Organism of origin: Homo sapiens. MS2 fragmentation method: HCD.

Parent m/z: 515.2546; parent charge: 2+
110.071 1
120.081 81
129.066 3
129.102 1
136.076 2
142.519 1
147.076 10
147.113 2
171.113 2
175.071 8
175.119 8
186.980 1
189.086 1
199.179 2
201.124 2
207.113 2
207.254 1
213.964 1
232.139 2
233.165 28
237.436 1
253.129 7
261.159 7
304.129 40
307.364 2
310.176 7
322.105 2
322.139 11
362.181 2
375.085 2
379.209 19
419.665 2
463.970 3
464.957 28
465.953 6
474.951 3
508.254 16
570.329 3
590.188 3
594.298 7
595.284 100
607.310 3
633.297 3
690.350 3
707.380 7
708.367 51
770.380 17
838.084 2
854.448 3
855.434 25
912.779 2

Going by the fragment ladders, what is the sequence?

The precursor sits at m/z 515.2546 with charge 2+, so the neutral mass is 1028.495 Da.

y fragments, read from the C-terminus, starting with one water and one proton (19.018):
y1 175.119: +156.101 = R
y2 232.139: +57.020 = G
y3 379.209: +147.070 = F
y4 508.254: +129.045 = a gap consistent with E
y5 595.284: +87.030 = S
y6 708.367: +113.083 = L/I
y7 855.434: +147.067 = F
Spacing between the final y ion and MH+: 174.07 = a gap consistent with S + S

The b ladder begins at 1.007 (a proton) and is read from the N-terminus:
b2 175.071: +174.064 = a gap consistent with S + S
b3 322.139: +147.068 = F

Together the steps give <gap 174.064>FLS<gap 129.045>FGR, with each open stretch written as its mass. L = Leu or Ile.

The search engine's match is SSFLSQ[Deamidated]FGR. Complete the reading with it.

Gap 174.064 -> SS (174.064)
Gap 129.045 -> Q[Deamidated] (129.043)
Total: 1028.493 Da calculated, 1028.495 Da from the precursor.

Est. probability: 99%
Interpreted peaks:
ion	m/z
y5	595.284
immonium F	120.081
y6	708.367
b3-H2O	304.129
internal FL-CO	233.165
y7	855.434
y3	379.209
y4	508.254
b3	322.139
a2	147.076
b2	175.071
y1	175.119
internal FL	261.159
y6-H2O	690.350
y3-NH3	362.181
y2	232.139
internal LS	201.124